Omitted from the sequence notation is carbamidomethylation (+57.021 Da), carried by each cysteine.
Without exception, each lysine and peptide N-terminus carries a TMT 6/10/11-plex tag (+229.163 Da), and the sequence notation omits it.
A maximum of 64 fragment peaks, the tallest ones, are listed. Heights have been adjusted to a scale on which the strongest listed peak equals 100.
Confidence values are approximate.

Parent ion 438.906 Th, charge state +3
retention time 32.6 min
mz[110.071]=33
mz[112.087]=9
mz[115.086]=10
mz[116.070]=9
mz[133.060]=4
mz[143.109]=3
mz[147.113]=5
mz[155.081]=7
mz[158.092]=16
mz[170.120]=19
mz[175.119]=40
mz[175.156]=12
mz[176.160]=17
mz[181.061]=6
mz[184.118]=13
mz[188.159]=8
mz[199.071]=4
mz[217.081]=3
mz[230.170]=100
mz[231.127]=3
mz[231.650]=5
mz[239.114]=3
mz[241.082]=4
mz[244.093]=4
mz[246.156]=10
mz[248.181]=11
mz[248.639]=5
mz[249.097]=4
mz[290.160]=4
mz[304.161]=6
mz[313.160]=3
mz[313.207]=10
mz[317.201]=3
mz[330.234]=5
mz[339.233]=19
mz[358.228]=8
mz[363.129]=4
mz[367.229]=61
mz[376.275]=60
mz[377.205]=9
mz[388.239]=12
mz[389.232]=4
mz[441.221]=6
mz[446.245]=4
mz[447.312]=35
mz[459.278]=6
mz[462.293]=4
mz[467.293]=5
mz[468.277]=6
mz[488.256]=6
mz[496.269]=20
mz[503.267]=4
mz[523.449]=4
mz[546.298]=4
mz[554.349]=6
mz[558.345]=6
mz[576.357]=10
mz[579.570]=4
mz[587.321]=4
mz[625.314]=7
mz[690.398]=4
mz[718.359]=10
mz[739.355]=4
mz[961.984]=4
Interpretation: HEENEAK
Confidence: firm, 99%
Elemental formula: C50[13C]8H93N13[15N]2O19 | Monoisotopic mass: 1313.6981 Da | Cleavages seen: 6 of 6 | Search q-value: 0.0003
Peaks accounted for:
  230.170 whole tag
  367.229 b1
  376.275 y1
  447.312 y2
  110.071 imm(H)
  496.269 b2
  339.233 a1
  184.118 b1^2
  576.357 y3
  625.314 b3
  558.345 y3-18
  468.277 a2
  248.639 b2^2
  690.398 y4
  739.355 b4
  313.160 b3^2

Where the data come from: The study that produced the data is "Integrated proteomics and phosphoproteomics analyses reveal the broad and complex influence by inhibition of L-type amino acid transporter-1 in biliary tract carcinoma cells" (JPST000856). Sampled organism(s): Homo sapiens. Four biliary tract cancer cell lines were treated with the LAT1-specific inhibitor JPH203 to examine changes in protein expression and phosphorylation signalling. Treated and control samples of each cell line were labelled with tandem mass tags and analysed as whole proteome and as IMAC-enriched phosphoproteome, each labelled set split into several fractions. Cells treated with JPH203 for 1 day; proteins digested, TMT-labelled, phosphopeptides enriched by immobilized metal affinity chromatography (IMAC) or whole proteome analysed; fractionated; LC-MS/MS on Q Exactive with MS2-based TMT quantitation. The protein sample was treated with trypsin for digestion. Mass spectrometer used: Q Exactive.